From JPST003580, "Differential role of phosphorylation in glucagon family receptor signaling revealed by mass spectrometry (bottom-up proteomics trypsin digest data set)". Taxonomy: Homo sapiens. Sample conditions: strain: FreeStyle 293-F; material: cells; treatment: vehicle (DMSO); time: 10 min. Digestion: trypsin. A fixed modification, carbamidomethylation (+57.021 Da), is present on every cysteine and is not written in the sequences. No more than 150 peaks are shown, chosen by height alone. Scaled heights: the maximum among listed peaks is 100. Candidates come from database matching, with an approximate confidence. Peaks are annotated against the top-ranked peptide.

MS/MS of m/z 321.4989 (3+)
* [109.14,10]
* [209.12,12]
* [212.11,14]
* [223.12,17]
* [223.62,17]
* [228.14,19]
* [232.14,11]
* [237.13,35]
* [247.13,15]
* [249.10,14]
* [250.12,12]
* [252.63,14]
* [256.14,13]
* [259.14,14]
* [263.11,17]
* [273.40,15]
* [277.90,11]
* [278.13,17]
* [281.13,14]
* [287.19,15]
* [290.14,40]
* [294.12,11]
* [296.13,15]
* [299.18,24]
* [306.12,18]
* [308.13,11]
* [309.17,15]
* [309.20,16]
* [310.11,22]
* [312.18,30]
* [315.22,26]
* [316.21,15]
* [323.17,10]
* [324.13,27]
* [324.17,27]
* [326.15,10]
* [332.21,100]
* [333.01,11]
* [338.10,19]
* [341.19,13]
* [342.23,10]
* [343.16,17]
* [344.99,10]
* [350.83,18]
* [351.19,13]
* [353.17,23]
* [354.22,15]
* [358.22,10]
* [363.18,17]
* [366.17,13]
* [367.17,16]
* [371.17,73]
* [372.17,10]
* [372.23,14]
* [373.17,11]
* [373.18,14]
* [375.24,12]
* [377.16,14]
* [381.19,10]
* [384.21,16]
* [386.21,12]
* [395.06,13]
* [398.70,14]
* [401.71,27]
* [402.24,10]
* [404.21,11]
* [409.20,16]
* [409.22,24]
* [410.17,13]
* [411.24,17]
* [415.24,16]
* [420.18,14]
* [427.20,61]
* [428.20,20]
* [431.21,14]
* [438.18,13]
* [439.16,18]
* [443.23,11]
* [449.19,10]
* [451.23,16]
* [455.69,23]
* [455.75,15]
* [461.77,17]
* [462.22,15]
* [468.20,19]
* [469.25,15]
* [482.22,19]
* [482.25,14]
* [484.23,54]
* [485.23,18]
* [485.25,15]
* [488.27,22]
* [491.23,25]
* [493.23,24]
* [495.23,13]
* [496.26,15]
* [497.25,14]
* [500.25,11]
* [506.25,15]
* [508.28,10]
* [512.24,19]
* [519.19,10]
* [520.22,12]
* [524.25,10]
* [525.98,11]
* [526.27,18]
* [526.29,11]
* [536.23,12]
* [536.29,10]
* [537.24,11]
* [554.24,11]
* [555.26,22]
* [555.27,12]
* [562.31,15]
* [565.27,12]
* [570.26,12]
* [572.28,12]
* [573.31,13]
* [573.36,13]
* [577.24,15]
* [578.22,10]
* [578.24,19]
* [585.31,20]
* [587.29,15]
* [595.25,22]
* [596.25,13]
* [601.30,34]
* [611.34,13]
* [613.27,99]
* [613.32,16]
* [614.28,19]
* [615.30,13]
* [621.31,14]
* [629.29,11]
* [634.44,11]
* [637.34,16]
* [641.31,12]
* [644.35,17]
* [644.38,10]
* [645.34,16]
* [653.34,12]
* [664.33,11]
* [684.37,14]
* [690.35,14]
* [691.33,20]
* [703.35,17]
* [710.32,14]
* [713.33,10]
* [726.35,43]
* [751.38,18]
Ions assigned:
290.14 y2
427.20 y3
484.23 y4
613.27 y5
726.35 y6
237.13 b2
536.29 b5
409.20 y3-H2O
404.21 y7-H2O²⁺
332.21 b3-H2O
324.13 int(EGH)
439.16 int(EGHD)
428.20 y3 iso1
485.23 y4 iso1
614.28 y5 iso1
Assignment: HVLEGHDR
Certainty: 0.99
Share of listed intensity explained: 21%; Source protein: Coatomer subunit alpha (COPA, P53621); Position in protein: 199-206; Neutral mass: 961.475 Da